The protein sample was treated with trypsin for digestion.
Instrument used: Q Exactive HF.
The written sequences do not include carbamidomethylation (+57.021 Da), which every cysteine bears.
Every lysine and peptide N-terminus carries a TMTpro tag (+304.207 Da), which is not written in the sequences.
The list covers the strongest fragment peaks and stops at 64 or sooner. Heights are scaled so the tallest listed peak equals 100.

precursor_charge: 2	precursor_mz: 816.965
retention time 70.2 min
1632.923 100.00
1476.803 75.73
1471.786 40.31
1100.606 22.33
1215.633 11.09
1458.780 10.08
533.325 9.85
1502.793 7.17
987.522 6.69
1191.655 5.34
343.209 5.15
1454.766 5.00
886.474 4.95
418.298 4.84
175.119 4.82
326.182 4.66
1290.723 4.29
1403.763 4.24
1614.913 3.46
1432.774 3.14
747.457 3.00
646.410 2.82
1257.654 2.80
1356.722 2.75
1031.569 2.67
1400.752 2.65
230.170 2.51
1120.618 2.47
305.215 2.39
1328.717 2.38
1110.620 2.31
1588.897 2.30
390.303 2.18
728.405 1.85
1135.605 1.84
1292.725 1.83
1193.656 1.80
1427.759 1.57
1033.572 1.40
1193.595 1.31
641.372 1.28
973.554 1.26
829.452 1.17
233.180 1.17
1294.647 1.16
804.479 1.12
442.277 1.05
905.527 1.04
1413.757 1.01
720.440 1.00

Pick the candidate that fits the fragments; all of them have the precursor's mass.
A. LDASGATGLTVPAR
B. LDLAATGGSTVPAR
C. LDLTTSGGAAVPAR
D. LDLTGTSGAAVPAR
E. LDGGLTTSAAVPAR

D, namely LDLTGTSGAAVPAR. Matches (b and y ions) = 9 for A, 11 for B, 15 for C, 19 for D and 10 for E.

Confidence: 99%
What each peak is:
175.119 → y1
305.215 → intact tag
326.182 → y3-NH3
343.209 → y3
390.303 → a1
418.298 → b1
442.277 → y4
533.325 → b2
641.372 → y7
646.410 → b3
728.405 → y8
747.457 → b4
804.479 → b5
829.452 → y9
886.474 → y10
905.527 → b6
987.522 → y11
1031.569 → b8-H2O
1100.606 → y12
1120.618 → b9
1191.655 → b10
1215.633 → y13
1290.723 → b11
1632.923 → parent